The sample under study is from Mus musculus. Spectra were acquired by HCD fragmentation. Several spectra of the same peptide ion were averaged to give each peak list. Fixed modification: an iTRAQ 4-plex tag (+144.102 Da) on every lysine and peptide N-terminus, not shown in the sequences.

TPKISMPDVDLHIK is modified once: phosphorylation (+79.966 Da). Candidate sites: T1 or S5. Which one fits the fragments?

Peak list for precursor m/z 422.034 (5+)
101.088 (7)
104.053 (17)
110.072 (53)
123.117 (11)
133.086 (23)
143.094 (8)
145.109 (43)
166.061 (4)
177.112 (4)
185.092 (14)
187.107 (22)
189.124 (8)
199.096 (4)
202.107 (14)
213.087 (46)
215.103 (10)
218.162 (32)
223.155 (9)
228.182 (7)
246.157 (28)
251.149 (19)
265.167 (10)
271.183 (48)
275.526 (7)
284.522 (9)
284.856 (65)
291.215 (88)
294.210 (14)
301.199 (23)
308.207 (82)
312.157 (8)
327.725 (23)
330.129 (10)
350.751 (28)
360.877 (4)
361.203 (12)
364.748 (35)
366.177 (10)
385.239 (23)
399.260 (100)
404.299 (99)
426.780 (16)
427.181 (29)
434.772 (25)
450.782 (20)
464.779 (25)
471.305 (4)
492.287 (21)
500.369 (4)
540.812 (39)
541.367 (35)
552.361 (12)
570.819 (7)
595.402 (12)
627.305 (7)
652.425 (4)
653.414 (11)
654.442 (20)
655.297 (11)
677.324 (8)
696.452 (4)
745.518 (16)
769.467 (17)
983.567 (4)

S5 carries the modification: TPKIS(ph)MPDVDLHIK. The ion evidence from b1 at 246.157, b3^2+ at 308.207 and b4^2+ at 364.748 matches a modified S5 and not a modification on T1.

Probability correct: 99%
What each peak is:
m/z 399.260: b5-H3PO4^2+
m/z 404.299: y2
m/z 291.215: y1
m/z 308.207: b3^2+
m/z 110.072: immonium H
m/z 271.183: y3^2+
m/z 213.087: internal PD
m/z 145.109: whole tag
m/z 540.812: y8^2+
m/z 364.748: b4^2+
m/z 218.162: a1
m/z 427.181: internal PDVD
m/z 246.157: b1
m/z 434.772: y6^2+
m/z 464.779: b6-H3PO4^2+
m/z 385.239: y5^2+
m/z 327.725: y4^2+
m/z 187.107: internal DV-CO
m/z 492.287: y7^2+
m/z 654.442: y4
m/z 251.149: internal LH
m/z 104.053: immonium M
m/z 769.467: y5
m/z 185.092: internal PD-CO
m/z 366.177: internal DLH
m/z 330.129: internal DVD
m/z 215.103: internal DV
m/z 223.155: internal LH-CO
m/z 312.157: internal PDV
m/z 677.324: internal PDVDLH
m/z 570.819: b8-H3PO4^2+
m/z 360.877: y8^3+
m/z 983.567: y7